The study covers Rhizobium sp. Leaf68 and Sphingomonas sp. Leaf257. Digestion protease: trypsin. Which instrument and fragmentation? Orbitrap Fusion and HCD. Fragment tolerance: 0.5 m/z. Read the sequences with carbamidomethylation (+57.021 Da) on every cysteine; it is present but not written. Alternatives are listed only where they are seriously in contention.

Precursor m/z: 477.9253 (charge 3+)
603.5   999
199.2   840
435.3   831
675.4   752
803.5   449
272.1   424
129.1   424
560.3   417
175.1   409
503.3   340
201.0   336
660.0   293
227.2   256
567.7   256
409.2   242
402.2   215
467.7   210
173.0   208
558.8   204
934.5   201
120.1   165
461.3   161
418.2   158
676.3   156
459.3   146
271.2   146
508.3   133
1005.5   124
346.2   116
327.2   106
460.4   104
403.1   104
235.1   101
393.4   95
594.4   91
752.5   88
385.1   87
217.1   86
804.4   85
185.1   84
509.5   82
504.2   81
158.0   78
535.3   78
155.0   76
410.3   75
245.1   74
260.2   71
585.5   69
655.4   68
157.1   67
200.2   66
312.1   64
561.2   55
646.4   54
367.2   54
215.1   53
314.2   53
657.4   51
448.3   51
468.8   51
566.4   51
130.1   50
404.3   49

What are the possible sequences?
LLAEAMKDTLNGR [0.99]

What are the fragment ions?
y1-H2O = 157.1, y1-NH3 = 158.0, y1 = 175.1, a2 = 199.2, y2-NH3 = 215.1, b2 = 227.2, y3 = 346.2, y7-H2O^2+ = 393.4, y7^2+ = 402.2, b4-H2O = 409.2, b4-H2O isotope = 410.3, y4 = 459.3, y8^2+ = 467.7, y9^2+ = 503.3, y10-H2O^2+ = 558.8, y5 = 560.3, y5 isotope = 561.2, y10^2+ = 567.7, y11-H2O^2+ = 594.4, y11^2+ = 603.5, y6-H2O = 657.4, y12^2+ = 660.0, y6 = 675.4, y6 isotope = 676.3, y7 = 803.5, y7 isotope = 804.4, y8 = 934.5, y9 = 1005.5

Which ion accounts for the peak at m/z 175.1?
m/z 175.1 represents y1, namely the last residue (R), charge 1+.

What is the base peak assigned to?
m/z 603.5, ion y11^2+, the last 11 residues (AEAMKDTLNGR), charge 2+.

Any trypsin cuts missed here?
Missed after K7; count 1.